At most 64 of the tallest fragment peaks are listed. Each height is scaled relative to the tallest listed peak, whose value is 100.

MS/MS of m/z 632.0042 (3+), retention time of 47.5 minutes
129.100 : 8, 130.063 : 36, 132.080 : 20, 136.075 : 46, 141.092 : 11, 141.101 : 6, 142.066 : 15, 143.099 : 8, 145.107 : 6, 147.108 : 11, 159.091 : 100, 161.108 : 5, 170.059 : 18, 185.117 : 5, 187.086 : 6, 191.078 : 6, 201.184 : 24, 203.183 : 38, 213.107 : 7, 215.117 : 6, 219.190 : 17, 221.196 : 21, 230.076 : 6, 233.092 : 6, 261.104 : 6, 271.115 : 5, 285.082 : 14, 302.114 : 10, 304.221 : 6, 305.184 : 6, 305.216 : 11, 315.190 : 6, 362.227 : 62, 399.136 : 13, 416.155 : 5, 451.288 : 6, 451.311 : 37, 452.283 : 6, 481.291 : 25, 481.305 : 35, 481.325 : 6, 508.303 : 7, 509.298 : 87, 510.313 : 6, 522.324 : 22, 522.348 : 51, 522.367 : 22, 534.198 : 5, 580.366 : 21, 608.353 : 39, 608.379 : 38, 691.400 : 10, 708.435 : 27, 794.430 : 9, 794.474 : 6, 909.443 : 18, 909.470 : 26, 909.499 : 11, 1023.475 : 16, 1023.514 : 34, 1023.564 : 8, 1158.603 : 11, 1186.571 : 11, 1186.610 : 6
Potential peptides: {"[iTRAQ8plex]-GFVWDNYWAK[iTRAQ8plex]": 0.99}
Modified residues: an iTRAQ 8-plex tag on the N-terminus and an iTRAQ 8-plex tag on K10
Theoretical neutral mass: 1893.0035 Da
Intensity explained: 52%
Backbone bonds with an ion: 9 of 9
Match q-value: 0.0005
Protein's organism: Thermococcus eurythermalis
Labelled peaks:
129.100 : 8 (unassigned), 130.063 : 36 (unassigned), 132.080 : 20 (unassigned), 136.075 : 46 (imm(Y)), 141.092 : 11 (unassigned), 141.101 : 6 (unassigned), 142.066 : 15 (unassigned), 143.099 : 8 (unassigned), 145.107 : 6 (unassigned), 147.108 : 11 (unassigned), 159.091 : 100 (imm(W)), 161.108 : 5 (unassigned), 170.059 : 18 (unassigned), 185.117 : 5 (unassigned), 187.086 : 6 (unassigned), 191.078 : 6 (unassigned), 201.184 : 24 (unassigned), 203.183 : 38 (unassigned), 213.107 : 7 (unassigned), 215.117 : 6 (unassigned), 219.190 : 17 (unassigned), 221.196 : 21 (unassigned), 230.076 : 6 (int DN), 233.092 : 6 (unassigned), 261.104 : 6 (unassigned), 271.115 : 5 (unassigned), 285.082 : 14 (unassigned), 302.114 : 10 (int WD), 304.221 : 6 (unassigned), 305.184 : 6 (unassigned), 305.216 : 11 (unassigned), 315.190 : 6 (unassigned), 362.227 : 62 (b1), 399.136 : 13 (unassigned), 416.155 : 5 (int WDN), 451.288 : 6 (unassigned), 451.311 : 37 (y1), 452.283 : 6 (unassigned), 481.291 : 25 (unassigned), 481.305 : 35 (a2), 481.325 : 6 (unassigned), 508.303 : 7 (unassigned), 509.298 : 87 (b2), 510.313 : 6 (unassigned), 522.324 : 22 (unassigned), 522.348 : 51 (y2), 522.367 : 22 (unassigned), 534.198 : 5 (unassigned), 580.366 : 21 (a3), 608.353 : 39 (unassigned), 608.379 : 38 (b3), 691.400 : 10 (y3-NH3), 708.435 : 27 (y3), 794.430 : 9 (b4), 794.474 : 6 (unassigned), 909.443 : 18 (unassigned), 909.470 : 26 (b5), 909.499 : 11 (unassigned), 1023.475 : 16 (unassigned), 1023.514 : 34 (b6), 1023.564 : 8 (unassigned), 1158.603 : 11 (unassigned), 1186.571 : 11 (b7), 1186.610 : 6 (unassigned)

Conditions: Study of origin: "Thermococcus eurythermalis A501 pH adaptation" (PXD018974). Organism: Thermococcus eurythermalis. The proteome of the piezophilic hyperthermophilic archaeon Thermococcus eurythermalis A501 was profiled to study cross-stress adaptation. This dataset covers pH adaptation: cells grown at low pH (pH 4) or high pH (pH 9), compared with optimal conditions (85°C, pH 7, 2.3% NaCl), with four replicate cultures per condition quantified by 8-plex iTRAQ. Sample conditions: strain: A501; material: cells; medium: Thermococcales rich medium; time: mid-exponential phase; mixed conditions: pH 4, pH 7 (control), pH 9; genome: CP008887-CP008888. Peptides were produced with trypsin as the protease. Instrument: TripleTOF 5600.